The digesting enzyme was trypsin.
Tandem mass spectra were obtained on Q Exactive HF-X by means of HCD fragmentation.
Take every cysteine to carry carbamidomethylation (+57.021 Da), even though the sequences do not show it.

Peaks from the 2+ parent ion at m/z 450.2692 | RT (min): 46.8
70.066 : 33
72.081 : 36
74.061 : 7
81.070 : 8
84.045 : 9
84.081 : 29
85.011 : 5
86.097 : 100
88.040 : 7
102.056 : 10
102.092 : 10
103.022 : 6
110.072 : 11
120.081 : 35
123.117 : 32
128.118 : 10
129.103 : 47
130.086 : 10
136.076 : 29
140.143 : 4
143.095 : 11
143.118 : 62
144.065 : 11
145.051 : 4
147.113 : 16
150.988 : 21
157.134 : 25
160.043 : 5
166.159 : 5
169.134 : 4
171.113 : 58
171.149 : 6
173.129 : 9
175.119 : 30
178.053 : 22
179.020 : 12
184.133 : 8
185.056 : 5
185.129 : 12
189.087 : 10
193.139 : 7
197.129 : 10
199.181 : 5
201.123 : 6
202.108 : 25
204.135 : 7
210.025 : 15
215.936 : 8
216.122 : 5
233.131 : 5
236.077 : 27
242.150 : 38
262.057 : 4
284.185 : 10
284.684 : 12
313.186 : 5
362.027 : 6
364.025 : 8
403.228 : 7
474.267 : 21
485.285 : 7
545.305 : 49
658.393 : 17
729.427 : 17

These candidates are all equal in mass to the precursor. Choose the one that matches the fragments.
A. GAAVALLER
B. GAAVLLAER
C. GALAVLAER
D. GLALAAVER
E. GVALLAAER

Option D: GLALAAVER. Ion matches (b and y): 1 for A, 1 for B, 4 for C, 8 for D and 1 for E.

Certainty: confident
Peak identities:
175.12  y1
403.23  y3
474.27  y4
545.31  y5
658.39  y6
729.43  y7
171.11  b2
242.15  b3
143.12  a2
72.08  imm V
84.05  imm E-H2O
86.10  imm L/I
102.06  imm E